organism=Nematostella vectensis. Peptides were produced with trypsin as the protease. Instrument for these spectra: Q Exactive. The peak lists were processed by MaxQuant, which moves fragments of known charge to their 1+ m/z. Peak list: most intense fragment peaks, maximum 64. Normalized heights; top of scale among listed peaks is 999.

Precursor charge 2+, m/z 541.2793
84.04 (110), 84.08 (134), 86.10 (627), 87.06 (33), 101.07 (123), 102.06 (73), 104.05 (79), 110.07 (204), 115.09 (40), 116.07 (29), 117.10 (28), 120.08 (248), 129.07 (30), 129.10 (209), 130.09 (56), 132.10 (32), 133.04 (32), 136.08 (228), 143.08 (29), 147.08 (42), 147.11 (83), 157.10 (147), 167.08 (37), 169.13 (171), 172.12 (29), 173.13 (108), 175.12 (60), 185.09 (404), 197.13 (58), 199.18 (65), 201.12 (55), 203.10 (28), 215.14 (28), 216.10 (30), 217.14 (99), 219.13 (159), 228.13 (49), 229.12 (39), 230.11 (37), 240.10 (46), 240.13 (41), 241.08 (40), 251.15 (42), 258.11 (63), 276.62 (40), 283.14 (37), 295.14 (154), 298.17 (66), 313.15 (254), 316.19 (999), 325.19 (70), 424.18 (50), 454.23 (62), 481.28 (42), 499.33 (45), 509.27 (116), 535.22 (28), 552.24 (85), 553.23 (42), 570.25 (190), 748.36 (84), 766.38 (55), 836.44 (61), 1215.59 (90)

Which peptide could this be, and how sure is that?
QEPSQPVPSL, probability 0.99

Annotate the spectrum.
imm. E-H2O: 84.04
imm. L/I: 86.10
a1: 101.07
imm. E: 102.06
y1: 132.10
internal-PS-CO: 157.10
internal-PS-H2O: 167.08
internal-PV-CO: 169.13
internal-PS: 185.09
internal-PV: 197.13
y2-H2O: 201.12
internal-SQ: 216.10
y2: 219.13
a2: 230.11
b2-H2O: 240.10
b2-NH3: 241.08
b2: 258.11
internal-PSQ-H2O: 295.14
y3-H2O: 298.17
internal-PSQ: 313.15
y3: 316.19
internal-QPV: 325.19
b4-H2O: 424.18
internal-PSQPV: 509.27
b5-H2O: 552.24
b5-NH3: 553.23
b5: 570.25
b7-H2O: 748.36
b7: 766.38